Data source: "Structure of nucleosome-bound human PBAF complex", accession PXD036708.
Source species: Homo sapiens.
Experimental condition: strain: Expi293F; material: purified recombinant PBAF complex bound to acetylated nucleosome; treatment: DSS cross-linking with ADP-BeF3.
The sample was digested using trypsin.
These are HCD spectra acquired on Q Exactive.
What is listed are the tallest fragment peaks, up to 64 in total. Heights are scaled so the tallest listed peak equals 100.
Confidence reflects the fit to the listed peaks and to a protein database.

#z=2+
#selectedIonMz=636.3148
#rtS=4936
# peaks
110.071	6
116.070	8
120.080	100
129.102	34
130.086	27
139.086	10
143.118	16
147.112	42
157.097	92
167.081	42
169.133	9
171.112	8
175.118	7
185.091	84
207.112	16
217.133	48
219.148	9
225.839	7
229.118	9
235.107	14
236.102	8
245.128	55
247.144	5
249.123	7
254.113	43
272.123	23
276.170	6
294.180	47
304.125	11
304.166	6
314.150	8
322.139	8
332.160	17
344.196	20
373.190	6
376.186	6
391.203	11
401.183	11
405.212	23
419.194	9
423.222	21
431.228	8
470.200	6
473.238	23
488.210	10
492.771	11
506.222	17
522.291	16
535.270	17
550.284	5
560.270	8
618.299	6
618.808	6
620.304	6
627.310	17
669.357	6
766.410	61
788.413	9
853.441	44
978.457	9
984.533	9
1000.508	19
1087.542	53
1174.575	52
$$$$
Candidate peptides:
* PSSFSPFVEFK (near certain)
Modified residues: none
Calculated monoisotopic mass: 1270.6234 Da
Precursor error: -6.6 ppm
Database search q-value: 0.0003
Source protein: Nuclear factor related to kappa-B-binding protein (NFRKB, Q6P4R8)
Species: Homo sapiens
Neutral mass: 1270.615 Da
Order taken from the database: none
Labelled peaks: imm. F 120.08, a2 157.10, b2 185.09, y6 766.41, PF internal 245.13, y9 1087.54, y10 1174.58, PF-CO internal 217.13, y2 294.18, y7 853.44, b3-H2O 254.11, y1 147.11, b2-H2O 167.08, y1-H2O 129.10, y1-NH3 130.09, b3 272.12, PFVE internal 473.24, y3-H2O 405.21, y3 423.22, PFV internal 344.20, y8 1000.51, FSP internal 332.16, y9-H2O²⁺ 535.27, p-H2O²⁺ 627.31, b5 506.22, SF-CO internal 207.11, y4 522.29, SF internal 235.11, b4-H2O 401.18, b5-H2O 488.21, b4 419.19, FV-CO internal 219.15, VE internal 229.12, b9 978.46, SPFV internal 431.23, FSP-H2O internal 314.15, SSF internal 322.14, PFVEF internal 620.30, y5 669.36, FVE internal 376.19, y2-H2O 276.17, FV internal 247.14